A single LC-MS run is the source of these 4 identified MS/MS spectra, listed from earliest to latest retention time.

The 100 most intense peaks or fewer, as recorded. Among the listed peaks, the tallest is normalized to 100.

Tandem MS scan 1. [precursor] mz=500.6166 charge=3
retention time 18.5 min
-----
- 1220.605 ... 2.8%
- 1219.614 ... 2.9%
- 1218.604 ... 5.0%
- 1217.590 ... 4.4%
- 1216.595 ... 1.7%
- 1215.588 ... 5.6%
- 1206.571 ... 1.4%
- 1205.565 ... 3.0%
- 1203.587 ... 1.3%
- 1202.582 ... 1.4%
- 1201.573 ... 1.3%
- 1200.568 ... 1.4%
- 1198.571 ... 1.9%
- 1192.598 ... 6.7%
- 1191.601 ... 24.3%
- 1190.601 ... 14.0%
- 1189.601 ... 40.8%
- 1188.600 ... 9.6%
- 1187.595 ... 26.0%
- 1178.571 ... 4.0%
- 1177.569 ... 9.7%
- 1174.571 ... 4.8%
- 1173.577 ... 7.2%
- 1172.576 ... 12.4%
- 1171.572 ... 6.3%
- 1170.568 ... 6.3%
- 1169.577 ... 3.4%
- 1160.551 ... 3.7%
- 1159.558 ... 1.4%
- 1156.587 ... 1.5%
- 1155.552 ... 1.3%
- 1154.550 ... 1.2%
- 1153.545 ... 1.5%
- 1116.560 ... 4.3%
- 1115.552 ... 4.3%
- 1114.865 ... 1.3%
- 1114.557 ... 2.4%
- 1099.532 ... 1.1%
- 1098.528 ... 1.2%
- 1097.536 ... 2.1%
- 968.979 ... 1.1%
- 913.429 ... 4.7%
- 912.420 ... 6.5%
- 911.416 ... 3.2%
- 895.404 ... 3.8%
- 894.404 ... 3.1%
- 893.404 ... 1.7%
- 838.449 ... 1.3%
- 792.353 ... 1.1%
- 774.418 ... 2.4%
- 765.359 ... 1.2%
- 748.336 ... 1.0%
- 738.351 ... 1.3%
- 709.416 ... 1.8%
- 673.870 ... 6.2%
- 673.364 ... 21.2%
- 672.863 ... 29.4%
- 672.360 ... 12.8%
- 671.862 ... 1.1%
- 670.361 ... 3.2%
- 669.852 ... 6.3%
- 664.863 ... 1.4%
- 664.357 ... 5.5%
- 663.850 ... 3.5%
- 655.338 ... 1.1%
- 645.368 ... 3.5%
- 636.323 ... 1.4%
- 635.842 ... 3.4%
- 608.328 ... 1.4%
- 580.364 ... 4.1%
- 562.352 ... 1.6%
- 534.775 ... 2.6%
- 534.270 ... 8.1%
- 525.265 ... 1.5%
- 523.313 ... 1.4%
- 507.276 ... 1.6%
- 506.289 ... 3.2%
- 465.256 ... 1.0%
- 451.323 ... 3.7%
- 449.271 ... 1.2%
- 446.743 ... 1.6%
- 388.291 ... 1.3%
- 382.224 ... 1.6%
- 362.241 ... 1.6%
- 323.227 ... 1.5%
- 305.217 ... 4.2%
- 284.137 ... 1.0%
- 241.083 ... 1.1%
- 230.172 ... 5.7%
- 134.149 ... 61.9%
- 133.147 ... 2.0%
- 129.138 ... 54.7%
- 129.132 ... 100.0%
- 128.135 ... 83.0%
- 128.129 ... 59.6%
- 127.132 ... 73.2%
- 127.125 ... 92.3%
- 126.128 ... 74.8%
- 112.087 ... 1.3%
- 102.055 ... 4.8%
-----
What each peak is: 451.323 y1, 580.364 y2, 709.416 y3, 838.449 y4, 362.241 b1, 449.271 b2, 506.289 b3, 525.265 b7 2+, 562.352 y2-H2O, 645.368 b4-NH3, 774.418 b5-NH3, 102.055 imm. E, 112.087 imm. R-NH3, 305.217 whole tag, 126.128 reporter, 127.125 reporter, 127.132 reporter, 128.129 reporter, 128.135 reporter, 129.132 reporter, 129.138 reporter, 133.147 reporter, 134.149 reporter
Possible identities:
1. (tmtpro)-GSGREEEK(tmtpro) 0.90

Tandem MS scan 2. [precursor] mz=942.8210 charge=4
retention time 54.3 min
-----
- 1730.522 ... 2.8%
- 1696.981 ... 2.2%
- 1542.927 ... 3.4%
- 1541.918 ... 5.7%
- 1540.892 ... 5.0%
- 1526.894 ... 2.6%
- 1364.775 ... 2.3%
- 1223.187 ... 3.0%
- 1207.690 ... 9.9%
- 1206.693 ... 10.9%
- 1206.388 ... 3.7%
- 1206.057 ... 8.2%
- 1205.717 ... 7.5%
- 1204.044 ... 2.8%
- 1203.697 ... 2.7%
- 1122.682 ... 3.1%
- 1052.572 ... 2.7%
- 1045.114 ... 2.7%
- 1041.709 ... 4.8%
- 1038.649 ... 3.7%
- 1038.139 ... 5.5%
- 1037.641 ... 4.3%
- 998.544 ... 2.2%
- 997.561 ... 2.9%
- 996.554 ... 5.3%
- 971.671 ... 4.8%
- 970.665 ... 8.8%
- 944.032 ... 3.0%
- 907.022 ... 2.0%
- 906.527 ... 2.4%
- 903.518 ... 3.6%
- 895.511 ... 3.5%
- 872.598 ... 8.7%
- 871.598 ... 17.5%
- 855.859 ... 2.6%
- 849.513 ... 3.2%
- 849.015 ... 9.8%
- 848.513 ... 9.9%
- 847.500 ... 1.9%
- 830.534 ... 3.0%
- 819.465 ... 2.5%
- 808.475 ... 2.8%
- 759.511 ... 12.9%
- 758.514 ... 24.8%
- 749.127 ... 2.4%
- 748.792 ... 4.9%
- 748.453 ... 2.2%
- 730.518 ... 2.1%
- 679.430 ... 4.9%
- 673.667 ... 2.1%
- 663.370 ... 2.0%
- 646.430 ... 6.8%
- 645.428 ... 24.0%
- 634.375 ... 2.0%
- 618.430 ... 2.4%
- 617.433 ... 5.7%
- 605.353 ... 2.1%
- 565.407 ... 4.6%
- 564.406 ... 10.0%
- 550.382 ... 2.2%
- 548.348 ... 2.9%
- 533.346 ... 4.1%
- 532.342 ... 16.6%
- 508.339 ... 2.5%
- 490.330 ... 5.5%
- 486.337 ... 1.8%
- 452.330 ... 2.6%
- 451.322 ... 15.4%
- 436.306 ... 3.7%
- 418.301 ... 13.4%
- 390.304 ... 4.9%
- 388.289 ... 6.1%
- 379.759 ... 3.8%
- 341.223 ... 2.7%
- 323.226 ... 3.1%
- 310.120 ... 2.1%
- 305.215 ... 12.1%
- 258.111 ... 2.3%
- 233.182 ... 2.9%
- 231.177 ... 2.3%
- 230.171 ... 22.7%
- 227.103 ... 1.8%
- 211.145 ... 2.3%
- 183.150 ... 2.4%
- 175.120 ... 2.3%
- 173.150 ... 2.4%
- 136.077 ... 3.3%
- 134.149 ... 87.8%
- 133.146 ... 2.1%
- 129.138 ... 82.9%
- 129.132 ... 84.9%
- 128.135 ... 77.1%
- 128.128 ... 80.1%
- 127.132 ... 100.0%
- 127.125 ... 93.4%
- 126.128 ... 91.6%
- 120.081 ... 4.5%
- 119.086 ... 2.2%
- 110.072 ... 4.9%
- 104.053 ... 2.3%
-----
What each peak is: 451.322 y1, 564.406 y2, 679.430 y3, 808.475 y4, 895.511 y5, 996.554 y6, 1206.693 y8, 848.513 y10 2+, 418.301 b1, 532.342 b2, 645.428 b3, 758.514 b4, 871.598 b5, 970.665 b6, 1041.709 b7, 390.304 a1, 617.433 a3, 730.518 a4, 183.150 PI-CO internal, 211.145 PI internal, 258.111 AEG internal, 341.223 NII internal, 490.330 GK(tmtpro) internal, 305.215 whole tag, 126.128 reporter, 127.125 reporter, 127.132 reporter, 128.128 reporter, 128.135 reporter, 129.132 reporter, 129.138 reporter, 133.146 reporter, 134.149 reporter, 452.330 y1 M+1, 533.346 b2 M+1, 565.407 y2 M+1, 646.430 b3 M+1, 759.511 b4 M+1, 849.015 y10 2+ M+1, 849.513 y10 2+ M+2, 872.598 b5 M+1, 971.671 b6 M+1, 997.561 y6 M+1, 1207.690 y8 M+1
Possible identities:
1. (tmtpro)-LNIIIVAEGAIDK(tmtpro)NGK(tmtpro)PITSEDIK(tmtpro) 0.99

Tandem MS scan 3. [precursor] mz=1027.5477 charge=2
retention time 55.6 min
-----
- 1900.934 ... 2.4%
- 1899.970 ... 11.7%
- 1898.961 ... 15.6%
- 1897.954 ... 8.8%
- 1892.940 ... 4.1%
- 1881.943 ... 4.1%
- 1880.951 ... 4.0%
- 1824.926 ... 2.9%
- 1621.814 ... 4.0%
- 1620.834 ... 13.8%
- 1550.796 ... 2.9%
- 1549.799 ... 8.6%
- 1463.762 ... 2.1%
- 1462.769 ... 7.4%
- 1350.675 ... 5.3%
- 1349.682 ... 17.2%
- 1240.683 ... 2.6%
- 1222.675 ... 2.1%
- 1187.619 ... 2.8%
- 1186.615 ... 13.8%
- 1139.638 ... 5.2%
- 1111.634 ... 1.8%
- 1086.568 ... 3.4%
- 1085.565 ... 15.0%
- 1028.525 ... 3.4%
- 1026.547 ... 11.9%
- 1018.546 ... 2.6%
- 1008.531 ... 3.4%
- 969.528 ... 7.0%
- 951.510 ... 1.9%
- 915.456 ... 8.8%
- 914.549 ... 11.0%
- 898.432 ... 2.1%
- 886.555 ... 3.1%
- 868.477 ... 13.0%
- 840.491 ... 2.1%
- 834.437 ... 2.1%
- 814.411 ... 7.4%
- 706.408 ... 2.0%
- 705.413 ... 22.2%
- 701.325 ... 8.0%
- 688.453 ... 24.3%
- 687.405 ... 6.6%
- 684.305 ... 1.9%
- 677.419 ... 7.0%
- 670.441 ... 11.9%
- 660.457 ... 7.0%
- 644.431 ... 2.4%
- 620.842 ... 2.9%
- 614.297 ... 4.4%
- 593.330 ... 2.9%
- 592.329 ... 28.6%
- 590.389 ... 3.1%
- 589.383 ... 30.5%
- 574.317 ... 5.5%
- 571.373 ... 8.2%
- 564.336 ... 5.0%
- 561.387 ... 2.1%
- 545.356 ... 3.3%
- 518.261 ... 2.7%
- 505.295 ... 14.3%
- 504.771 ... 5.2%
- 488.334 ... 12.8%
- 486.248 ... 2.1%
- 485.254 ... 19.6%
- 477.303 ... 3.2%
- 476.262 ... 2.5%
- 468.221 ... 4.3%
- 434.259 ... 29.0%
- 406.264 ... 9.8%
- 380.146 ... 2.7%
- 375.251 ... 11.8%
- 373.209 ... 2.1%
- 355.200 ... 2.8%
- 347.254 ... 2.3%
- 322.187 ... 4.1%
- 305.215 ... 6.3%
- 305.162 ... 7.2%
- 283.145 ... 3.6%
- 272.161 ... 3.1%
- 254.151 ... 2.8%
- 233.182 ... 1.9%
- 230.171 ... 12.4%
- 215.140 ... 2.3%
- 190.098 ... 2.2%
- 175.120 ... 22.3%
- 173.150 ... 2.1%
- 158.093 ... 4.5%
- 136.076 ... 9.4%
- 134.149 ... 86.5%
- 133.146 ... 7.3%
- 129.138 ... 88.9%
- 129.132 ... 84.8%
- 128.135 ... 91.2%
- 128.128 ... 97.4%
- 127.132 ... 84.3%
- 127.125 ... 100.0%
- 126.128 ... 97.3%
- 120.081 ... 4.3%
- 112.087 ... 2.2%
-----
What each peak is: 175.120 y1, 322.187 y2, 485.254 y3, 614.297 y4, 701.325 y5, 814.411 y6, 915.456 y7, 1085.565 y9, 1186.615 y10, 1349.682 y11, 1462.769 y12, 1549.799 y13, 1620.834 y14, 434.259 b1, 505.295 b2, 592.329 b3, 705.413 b4, 868.477 b5, 969.528 b6, 1139.638 b8, 1240.683 b9, 158.093 y1-NH3, 305.162 y2-NH3, 468.221 y3-NH3, 684.305 y5-NH3, 898.432 y7-NH3, 574.317 b3-H2O, 687.405 b4-H2O, 951.510 b6-H2O, 1008.531 b7-H2O, 1222.675 b9-H2O, 406.264 a1, 477.303 a2, 564.336 a3, 677.419 a4, 1111.634 a8, 1018.546 precursor-H2O 2+, 215.140 IT internal, 254.151 ASI-H2O internal, 272.161 ASI internal, 373.209 TGIT internal, 380.146 SEY internal, 112.087 imm. R-NH3, 120.081 imm. F, 136.076 imm. Y, 305.215 whole tag, 126.128 reporter, 127.125 reporter, 127.132 reporter, 128.128 reporter, 128.135 reporter, 129.132 reporter, 129.138 reporter, 133.146 reporter, 134.149 reporter, 593.330 b3 M+1, 1086.568 y9 M+1, 1187.619 y10 M+1, 1350.675 y11 M+1, 1463.762 y12 M+1, 1550.796 y13 M+1
Possible identities:
1. (tmtpro)-EASIYTGITLSEYFR 0.99

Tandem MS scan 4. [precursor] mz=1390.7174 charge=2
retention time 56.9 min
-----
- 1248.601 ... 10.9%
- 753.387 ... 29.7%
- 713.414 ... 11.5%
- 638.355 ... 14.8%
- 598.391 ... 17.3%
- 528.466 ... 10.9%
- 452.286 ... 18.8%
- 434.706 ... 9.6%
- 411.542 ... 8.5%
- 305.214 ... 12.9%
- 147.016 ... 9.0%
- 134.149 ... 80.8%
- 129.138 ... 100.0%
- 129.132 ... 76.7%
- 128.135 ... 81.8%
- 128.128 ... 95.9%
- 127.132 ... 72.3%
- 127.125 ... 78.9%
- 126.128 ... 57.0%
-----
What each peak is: 598.391 y2, 713.414 y3, 452.286 b1, 638.355 b3, 753.387 b4, 305.214 whole tag, 126.128 reporter, 127.125 reporter, 127.132 reporter, 128.128 reporter, 128.135 reporter, 129.132 reporter, 129.138 reporter, 134.149 reporter
Possible identities:
1. (tmtpro)-FADDTYTESYISTIGVDFK(tmtpro) 0.90

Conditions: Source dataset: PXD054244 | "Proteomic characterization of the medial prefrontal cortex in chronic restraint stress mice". Organism: Mus musculus. Sample conditions: material: medial prefrontal cortex. The digestion used trypsin. Tandem mass spectra were obtained on Orbitrap Fusion Lumos.